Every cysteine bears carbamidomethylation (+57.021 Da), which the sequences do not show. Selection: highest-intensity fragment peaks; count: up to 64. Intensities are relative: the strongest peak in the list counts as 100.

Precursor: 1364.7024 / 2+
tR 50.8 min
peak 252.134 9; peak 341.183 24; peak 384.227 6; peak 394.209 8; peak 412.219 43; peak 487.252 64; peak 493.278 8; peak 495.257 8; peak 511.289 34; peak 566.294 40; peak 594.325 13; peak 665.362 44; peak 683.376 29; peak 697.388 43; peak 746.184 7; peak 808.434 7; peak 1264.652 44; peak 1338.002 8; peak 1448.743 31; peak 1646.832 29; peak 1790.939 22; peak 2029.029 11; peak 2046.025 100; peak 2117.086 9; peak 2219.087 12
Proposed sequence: PATAAVTAPGTGSPTPSPPSSAQPLPNEK, 0.90
Mods: none
Chemical formula: C118H190N32O42
Precursor mass error: +6.9 ppm
Share of listed intensity explained: 83%
Bond coverage: 10 of 28
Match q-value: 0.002
Protein match: Peptidase M23B (Pden_2729, A1B5L9)
Residues the ladder does not order: P1-A4, P9-S13, P14-T15, P16-S17, P18-Q23, P24-L25, P26-K29
Interpreted peaks: 252.134: b3-18 | 341.183: b4 | 384.227: a5 | 394.209: b5-18 | 412.219: b5 | 487.252: y4 | 493.278: b6-18 | 511.289: b6 | 594.325: b7-18 | 665.362: b8-18 | 683.376: b8 | 697.388: y6 | 808.434: y7-17 | 1264.652: y12 | 1448.743: y14 | 1646.832: y16 | 2046.025: y21 | 2117.086: y22

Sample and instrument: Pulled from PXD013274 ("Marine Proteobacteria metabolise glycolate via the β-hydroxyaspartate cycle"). Derived from Paracoccus denitrificans PD1222. The study asks how marine Proteobacteria assimilate glyoxylate derived from glycolate, and proposes the β-hydroxyaspartate cycle. The proteome of Paracoccus denitrificans grown on glycolate was compared with growth on succinate, with four replicate cultures per carbon source. Enzymatic digestion was performed using trypsin. The experiment used Q Exactive as its mass spectrometer.